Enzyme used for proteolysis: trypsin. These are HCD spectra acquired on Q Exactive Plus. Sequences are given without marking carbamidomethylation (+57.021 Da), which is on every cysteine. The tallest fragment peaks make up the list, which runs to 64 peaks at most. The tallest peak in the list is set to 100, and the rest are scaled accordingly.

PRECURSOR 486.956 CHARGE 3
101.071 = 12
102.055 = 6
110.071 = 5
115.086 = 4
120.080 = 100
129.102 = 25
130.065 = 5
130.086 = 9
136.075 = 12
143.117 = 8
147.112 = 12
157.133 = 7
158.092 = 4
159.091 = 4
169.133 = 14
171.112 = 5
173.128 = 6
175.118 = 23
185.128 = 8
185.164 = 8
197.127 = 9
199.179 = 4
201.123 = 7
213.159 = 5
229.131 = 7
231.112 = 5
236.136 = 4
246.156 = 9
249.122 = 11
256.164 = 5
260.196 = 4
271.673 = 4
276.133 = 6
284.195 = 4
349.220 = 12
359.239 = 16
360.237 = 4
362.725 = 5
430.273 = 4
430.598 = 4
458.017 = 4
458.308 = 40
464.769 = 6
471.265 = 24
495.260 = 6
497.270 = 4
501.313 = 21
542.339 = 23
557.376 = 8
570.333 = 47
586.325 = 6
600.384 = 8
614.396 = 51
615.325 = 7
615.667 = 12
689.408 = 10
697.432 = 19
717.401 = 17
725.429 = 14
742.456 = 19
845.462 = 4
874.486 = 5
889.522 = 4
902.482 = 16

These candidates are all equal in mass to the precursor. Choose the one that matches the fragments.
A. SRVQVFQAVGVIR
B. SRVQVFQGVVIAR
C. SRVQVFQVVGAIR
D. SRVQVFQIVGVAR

Which one? B, SRVQVFQGVVIAR. Matched b and y ion counts: 10 for A, 14 for B, 11 for C and 11 for D.

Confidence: 99%
Fragment assignments: 120.080 immonium F; 614.396 y6; 570.333 b5; 458.308 y4; 471.265 b4; 542.339 a5; 175.118 y1; 742.456 y7; 717.401 b6; 902.482 b8; 359.239 y3; 725.429 y7-NH3; 101.071 immonium Q; 689.408 a6; 246.156 y2; 557.376 y5; 185.164 internal VI-CO; 185.128 internal IA; 157.133 internal IA-CO; 229.131 y2-NH3; 276.133 internal FQ; 874.486 a8; 256.164 internal GVV; 213.159 internal VI; 236.136 b4^2+; 158.092 y1-NH3; 889.522 y8; 845.462 b7; 284.195 internal VIA